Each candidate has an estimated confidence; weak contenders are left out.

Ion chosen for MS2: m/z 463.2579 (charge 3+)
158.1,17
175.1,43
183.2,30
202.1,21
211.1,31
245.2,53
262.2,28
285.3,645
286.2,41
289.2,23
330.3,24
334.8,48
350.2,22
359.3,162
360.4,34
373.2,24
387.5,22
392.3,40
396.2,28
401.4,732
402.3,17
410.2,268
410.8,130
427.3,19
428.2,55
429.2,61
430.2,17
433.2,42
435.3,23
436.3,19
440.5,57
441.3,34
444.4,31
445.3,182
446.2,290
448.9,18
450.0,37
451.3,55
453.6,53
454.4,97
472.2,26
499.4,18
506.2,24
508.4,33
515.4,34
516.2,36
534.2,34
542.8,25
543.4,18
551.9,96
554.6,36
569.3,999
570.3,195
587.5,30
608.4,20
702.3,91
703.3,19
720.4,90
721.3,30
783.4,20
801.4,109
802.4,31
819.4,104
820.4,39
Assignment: DGLSVFTVPLPSR (confident, 99%)
Chemical formula: C63H102N16O19; Monoisotopic mass: 1386.7507 Da; Explained intensity: 69%; Measured neutral mass: 1386.752 Da
Matched peaks:
m/z 175.1: y1
m/z 245.2: y2-NH3
m/z 262.2: y2
m/z 285.3: y5^2
m/z 334.8: y6^2
m/z 359.3: y3
m/z 360.4: y3 M+1
m/z 373.2: b4
m/z 401.4: b8-H2O^2
m/z 410.2: b8^2
m/z 454.4: y4-H2O or b5-H2O
m/z 508.4: y9^2
m/z 551.9: y10^2
m/z 569.3: y5
m/z 570.3: y5 M+1
m/z 702.3: b7-H2O
m/z 703.3: b7-H2O M+1
m/z 720.4: b7
m/z 721.3: b7 M+1
m/z 801.4: b8-H2O
m/z 802.4: b8-H2O M+1
m/z 819.4: b8
m/z 820.4: b8 M+1

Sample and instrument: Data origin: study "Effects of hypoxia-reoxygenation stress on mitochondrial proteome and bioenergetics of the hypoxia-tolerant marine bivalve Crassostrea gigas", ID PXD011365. Source organism: Magallana gigas. Sample details: material: gill mitochondria; extract: phosphoprotein-enriched mitochondrial proteins. Cleavage enzyme: trypsin. The fragment scans are low resolution (about ±0.5 m/z).